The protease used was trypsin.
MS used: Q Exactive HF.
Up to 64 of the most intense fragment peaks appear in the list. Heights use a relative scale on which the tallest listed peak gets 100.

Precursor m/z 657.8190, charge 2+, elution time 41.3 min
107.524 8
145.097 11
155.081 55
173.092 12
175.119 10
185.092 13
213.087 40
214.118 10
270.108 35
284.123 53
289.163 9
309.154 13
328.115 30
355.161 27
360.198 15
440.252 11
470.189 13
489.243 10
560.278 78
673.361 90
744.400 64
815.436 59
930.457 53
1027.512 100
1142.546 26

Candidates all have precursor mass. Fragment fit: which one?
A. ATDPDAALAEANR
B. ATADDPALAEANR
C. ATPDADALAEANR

A, i.e. ATDPDAALAEANR. Ion types: b and y; matched: 12 for A, 9 for B and 10 for C.

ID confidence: 99%
Annotated peaks:
- 175.12: y1
- 289.16: y2
- 360.20: y3
- 489.24: y4
- 560.28: y5
- 673.36: y6
- 744.40: y7
- 815.44: y8
- 930.46: y9
- 1027.51: y10
- 1142.55: y11
- 173.09: b2
- 155.08: b2-18
- 270.11: b3-18
- 145.10: a2
- 185.09: internal DP-28
- 213.09: internal DP
- 284.12: internal PDA
- 328.12: internal DPD
- 355.16: internal PDAA